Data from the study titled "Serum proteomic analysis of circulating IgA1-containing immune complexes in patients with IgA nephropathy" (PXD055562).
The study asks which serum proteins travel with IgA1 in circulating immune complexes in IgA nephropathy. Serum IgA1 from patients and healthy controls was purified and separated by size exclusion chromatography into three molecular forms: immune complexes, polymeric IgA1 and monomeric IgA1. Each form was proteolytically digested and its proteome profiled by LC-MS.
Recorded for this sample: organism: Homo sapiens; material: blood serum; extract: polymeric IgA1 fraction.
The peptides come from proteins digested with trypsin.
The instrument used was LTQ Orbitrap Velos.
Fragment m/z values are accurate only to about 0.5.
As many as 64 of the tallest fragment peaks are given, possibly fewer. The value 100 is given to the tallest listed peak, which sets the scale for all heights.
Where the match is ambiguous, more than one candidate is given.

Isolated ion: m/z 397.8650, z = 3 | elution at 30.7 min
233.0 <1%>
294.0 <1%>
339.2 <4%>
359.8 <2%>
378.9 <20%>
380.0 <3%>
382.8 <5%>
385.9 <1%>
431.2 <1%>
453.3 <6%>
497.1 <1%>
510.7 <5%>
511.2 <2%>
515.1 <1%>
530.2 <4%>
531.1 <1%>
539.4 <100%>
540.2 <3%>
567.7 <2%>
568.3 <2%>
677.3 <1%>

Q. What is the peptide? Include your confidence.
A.
#1 GGGDDLFVHFK: almost certain, 99%

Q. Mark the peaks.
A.
- 339.2: y5²⁺
- 378.9: y10³⁺
- 453.3: y7²⁺
- 510.7: y8²⁺
- 515.1: b6
- 530.2: y4
- 531.1: y4 iso1
- 539.4: y9²⁺
- 567.7: y10²⁺
- 677.3: y5

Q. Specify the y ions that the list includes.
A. y4, y5, y7, y8, y9 and y10.